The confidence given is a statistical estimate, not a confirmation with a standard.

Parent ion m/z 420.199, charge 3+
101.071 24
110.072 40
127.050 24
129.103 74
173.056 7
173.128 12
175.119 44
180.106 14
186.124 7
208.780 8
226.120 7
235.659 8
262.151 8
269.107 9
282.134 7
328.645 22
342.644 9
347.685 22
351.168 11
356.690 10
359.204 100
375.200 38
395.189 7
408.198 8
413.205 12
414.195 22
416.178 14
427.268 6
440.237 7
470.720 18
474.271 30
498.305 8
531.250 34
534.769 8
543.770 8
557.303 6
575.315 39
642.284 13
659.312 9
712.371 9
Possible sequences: {"GDKDMHTVAER": "near certain"}
Modifications: none
Chemical formula: C50H83N17O19S
Explained intensity: 45%
Assigned peaks: {"110.072": "imm H", "173.056": "b2", "175.119": "y1", "269.107": "internal MH", "342.644": "b6++", "347.685": "y6-H2O++", "356.690": "y6++", "375.200": "y3", "413.205": "y7-H2O++", "414.195": "parent-H2O+++", "416.178": "b4", "470.720": "y8-H2O++", "474.271": "y4", "534.769": "y9-H2O++", "543.770": "y9++", "557.303": "y5-H2O", "575.315": "y5", "712.371": "y6"}

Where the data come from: The origin of the sample is Burkholderia sp. H5.7(2011). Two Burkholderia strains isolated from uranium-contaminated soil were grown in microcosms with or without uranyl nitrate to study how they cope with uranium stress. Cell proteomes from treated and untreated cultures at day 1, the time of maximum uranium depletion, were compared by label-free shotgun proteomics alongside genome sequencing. Recorded for this sample: strain: SRS-46; genome: SAMN08567954; material: cells; treatment: untreated (no uranium); dose: 0 µM uranium; time: 1 day; medium: 4 M medium with 0.04% yeast extract. Proteins were digested with trypsin. Which instrument? Q Exactive.